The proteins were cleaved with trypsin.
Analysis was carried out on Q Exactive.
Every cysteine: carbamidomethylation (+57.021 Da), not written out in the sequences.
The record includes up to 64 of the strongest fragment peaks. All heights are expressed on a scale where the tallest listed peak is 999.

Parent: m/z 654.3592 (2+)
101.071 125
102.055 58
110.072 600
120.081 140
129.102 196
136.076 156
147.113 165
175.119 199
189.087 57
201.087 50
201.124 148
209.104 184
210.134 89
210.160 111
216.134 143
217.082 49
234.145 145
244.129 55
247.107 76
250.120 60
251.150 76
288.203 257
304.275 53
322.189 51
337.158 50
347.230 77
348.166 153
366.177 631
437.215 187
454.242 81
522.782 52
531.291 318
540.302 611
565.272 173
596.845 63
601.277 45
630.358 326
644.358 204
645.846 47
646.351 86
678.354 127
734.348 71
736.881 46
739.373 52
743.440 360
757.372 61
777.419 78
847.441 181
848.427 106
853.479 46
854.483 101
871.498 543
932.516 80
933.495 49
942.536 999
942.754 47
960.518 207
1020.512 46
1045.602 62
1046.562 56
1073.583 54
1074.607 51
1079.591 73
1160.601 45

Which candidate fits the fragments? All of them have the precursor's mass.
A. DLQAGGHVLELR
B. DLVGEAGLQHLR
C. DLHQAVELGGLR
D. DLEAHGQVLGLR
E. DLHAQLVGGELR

E, i.e. DLHAQLVGGELR. Counting the matched b and y ions gives 6 for A, 6 for B, 10 for C, 6 for D and 16 for E.

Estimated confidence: 99%
Peak identities: 175.119 is y1 | 288.203 is y2 | 531.291 is y5 | 630.358 is y6 | 743.440 is y7 | 871.498 is y8 | 942.536 is y9 | 1079.591 is y10 | 540.302 is y10++ | 596.845 is y11++ | 366.177 is b3 | 437.215 is b4 | 565.272 is b5 | 678.354 is b6 | 777.419 is b7 | 1020.512 is b10 | 853.479 is y8-H2O | 854.483 is y8-NH3 | 348.166 is b3-H2O | 201.124 is a2 | 645.846 is precursor-NH3++ | 209.104 is int. HA | 251.150 is int. LH | 322.189 is int. LHA | 101.071 is imm Q | 102.055 is imm E | 110.072 is imm H